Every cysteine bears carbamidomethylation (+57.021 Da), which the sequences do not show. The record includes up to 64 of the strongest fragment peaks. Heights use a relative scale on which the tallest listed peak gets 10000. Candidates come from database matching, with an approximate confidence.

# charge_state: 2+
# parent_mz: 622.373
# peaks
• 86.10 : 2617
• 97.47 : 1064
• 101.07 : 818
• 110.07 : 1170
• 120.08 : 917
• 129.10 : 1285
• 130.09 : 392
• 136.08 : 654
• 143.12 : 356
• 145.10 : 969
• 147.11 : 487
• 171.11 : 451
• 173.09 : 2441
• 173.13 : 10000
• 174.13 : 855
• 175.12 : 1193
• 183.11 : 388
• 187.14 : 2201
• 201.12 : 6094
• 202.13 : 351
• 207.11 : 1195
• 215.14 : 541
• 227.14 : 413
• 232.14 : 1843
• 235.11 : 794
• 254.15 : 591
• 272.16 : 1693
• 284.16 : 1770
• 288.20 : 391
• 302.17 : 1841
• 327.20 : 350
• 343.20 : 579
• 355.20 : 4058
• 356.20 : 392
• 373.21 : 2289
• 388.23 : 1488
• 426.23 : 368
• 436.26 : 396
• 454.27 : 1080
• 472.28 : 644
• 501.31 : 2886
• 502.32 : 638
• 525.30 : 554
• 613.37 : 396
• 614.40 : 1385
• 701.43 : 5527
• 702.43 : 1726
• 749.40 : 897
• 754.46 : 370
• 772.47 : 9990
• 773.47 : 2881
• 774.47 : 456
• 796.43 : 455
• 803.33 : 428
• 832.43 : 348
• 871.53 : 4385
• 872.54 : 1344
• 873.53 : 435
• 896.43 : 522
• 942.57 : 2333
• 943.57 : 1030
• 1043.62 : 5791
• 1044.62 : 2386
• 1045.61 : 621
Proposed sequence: [Acetyl]-SATAQLKQVKK
Posterior probability: 65%
Alternative assignments: [Acetyl]-SATQALKQVKK, 10%
The peaks leave doubt about the order of one residue pair.
Peaks accounted for, taking the likeliest candidate: [(147.11, "y1"), (871.53, "y7"), (942.57, "y8"), (1043.62, "y9"), (201.12, "b2"), (302.17, "b3"), (373.21, "b4"), (501.31, "b5"), (614.40, "b6"), (129.10, "y1-H2O"), (183.11, "b2-H2O"), (284.16, "b3-H2O"), (355.20, "b4-H2O"), (173.13, "a2"), (86.10, "imm. L/I"), (872.54, "y7 M+1"), (943.57, "y8 M+1"), (1044.62, "y9 M+1")]

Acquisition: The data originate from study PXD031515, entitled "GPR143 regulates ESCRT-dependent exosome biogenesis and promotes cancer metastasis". Species: Homo sapiens. Measurements were performed with Q Exactive as the instrument. Low-resolution MS/MS; allow 0.5 m/z on fragment masses.